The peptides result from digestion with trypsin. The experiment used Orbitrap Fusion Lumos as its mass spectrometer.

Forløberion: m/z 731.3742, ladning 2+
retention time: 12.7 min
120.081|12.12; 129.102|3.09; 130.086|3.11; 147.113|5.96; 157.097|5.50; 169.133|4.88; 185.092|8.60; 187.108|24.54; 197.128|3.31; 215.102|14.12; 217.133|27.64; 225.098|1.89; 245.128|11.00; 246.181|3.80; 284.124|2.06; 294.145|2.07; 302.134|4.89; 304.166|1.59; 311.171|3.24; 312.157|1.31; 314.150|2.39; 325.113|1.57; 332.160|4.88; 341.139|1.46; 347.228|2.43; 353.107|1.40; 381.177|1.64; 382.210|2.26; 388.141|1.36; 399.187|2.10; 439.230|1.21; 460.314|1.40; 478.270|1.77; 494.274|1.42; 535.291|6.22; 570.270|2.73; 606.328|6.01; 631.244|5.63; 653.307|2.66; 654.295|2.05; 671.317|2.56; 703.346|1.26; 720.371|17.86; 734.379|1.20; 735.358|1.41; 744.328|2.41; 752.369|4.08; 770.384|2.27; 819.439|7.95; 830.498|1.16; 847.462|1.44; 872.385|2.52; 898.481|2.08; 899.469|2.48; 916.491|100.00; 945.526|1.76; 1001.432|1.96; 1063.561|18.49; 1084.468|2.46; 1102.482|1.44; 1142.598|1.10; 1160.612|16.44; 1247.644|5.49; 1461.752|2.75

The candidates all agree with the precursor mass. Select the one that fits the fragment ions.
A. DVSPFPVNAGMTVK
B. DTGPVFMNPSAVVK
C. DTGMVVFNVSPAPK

Final answer: A, DVSPFPVNAGMTVK.

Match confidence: firm
Explained peaks: 916.491 [y9], 217.133 [int(PF-CO)], 187.108 [a2], 1063.561 [y10], 720.371 [y7], 1160.612 [y11], 215.102 [b2], 120.081 [immonium F], 245.128 [int(PF)], 185.092 [int(SP)], 819.439 [y8], 535.291 [y5], 606.328 [y6], 147.113 [y1], 157.097 [int(SP-CO)], 1247.644 [y12], 302.134 [b3], 169.133 [int(PV-CO)], 332.160 [int(SPF)], 246.181 [y2], 197.128 [int(PV)], 311.171 [int(PVN)], 130.086 [y1-NH3], 129.102 [y1-H2O], 570.270 [int(PVNAGM)], 899.469 [y9-NH3], 347.228 [y3], 314.150 [int(SPF-H2O)], 382.210 [int(PVNA)], 399.187 [b4], 898.481 [y9-H2O], 284.124 [b3-H2O], 478.270 [y4], 381.177 [b4-H2O], 703.346 [y7-NH3], 439.230 [int(PVNAG)], 1142.598 [y11-H2O]